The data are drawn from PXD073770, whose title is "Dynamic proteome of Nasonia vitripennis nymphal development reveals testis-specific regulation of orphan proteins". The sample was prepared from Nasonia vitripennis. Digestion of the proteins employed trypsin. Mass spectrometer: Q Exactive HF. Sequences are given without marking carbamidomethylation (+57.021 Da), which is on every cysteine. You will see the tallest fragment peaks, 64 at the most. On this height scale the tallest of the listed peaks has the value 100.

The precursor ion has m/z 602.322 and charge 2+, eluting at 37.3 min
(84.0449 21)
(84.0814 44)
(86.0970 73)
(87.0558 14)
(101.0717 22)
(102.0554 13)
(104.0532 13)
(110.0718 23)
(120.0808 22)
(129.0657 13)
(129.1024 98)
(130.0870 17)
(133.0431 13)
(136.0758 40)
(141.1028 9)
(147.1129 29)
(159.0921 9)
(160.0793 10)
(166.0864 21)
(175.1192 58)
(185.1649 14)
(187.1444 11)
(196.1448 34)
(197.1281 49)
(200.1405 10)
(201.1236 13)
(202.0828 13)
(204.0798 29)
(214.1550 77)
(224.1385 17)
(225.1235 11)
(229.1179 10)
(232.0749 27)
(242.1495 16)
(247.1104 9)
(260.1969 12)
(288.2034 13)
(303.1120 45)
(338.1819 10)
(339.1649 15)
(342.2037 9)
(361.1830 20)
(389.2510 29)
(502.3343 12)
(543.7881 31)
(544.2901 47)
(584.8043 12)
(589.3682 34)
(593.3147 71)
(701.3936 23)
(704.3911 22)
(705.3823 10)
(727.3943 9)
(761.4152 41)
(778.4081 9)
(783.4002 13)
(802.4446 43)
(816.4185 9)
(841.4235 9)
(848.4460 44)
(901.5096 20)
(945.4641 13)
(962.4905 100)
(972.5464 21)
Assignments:
- 175.1192: y1
- 288.2034: y2
- 389.2510: y3
- 502.3343: y4
- 589.3682: y5
- 704.3911: y6
- 761.4152: y7
- 848.4460: y8
- 962.4905: y9
- 242.1495: b2
- 945.4641: y9-NH3
- 224.1385: b2-H2O
- 225.1235: b2-NH3
- 338.1819: b3-H2O
- 339.1649: b3-NH3
- 101.0717: a1
- 214.1550: a2
- 593.3147: parent-H2O^2+
- 201.1236: SI internal
- 202.0828: NS internal
- 84.0449: Q-NH3 immonium
- 86.0970: L/I immonium
- 87.0558: N immonium
Candidate: QINSGDSITIR
ID confidence: 0.99
Modifications: none
Calculated monoisotopic mass: 1202.6255 Da
Matched intensity: 45%
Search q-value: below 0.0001
Taxon: Nasonia vitripennis